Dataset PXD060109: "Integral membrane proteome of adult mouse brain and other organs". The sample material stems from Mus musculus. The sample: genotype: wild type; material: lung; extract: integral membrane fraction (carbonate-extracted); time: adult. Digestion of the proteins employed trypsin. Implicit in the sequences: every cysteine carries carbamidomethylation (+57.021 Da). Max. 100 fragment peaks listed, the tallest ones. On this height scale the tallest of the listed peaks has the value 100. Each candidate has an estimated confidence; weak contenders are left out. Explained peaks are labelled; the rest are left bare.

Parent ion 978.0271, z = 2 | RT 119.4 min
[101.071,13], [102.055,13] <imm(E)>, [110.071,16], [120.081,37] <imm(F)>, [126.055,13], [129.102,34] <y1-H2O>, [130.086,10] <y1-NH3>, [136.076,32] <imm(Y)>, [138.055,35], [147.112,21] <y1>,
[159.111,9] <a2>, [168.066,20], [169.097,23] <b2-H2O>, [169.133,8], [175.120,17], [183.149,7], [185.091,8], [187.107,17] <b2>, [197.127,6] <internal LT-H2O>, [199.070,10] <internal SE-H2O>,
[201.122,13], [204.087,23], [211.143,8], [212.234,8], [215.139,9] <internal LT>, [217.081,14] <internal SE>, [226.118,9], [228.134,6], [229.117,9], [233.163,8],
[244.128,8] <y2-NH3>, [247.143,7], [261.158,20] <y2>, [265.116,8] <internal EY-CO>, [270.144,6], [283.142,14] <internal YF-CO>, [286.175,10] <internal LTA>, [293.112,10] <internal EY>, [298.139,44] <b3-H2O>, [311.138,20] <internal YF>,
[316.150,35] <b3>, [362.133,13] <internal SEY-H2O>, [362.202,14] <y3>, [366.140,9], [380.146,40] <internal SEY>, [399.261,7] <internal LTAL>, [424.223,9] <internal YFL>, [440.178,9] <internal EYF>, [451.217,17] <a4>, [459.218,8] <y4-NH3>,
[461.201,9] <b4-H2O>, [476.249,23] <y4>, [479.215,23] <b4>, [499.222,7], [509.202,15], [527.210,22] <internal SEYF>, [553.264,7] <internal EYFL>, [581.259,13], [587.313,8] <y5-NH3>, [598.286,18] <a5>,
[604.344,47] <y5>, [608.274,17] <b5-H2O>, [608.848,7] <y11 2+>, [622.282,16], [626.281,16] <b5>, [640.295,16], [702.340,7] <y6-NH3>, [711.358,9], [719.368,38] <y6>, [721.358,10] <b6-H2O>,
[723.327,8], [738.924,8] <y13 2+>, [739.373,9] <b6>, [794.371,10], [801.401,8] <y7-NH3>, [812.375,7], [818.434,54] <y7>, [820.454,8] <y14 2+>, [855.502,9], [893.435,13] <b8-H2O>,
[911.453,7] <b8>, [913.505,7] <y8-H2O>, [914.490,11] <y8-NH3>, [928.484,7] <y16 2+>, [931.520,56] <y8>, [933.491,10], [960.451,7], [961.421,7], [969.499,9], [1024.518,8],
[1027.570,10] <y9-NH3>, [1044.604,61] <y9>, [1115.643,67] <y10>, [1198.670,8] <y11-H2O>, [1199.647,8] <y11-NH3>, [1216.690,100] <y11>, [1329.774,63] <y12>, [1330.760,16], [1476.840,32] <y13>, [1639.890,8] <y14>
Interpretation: VSEYFLTALIVDKNTNK 0.99
Modifications: none | Chemical formula: C89H143N21O28 | Theoretical neutral mass: 1954.0411 Da | Precursor mass error: -0.8 ppm | Intensity explained: 76% | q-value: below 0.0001 | From protein: Cadherin-5 (Cdh5, P55284) | Position in protein: 111-127 | Species: Mus musculus | Order not fixed by the main ion series: none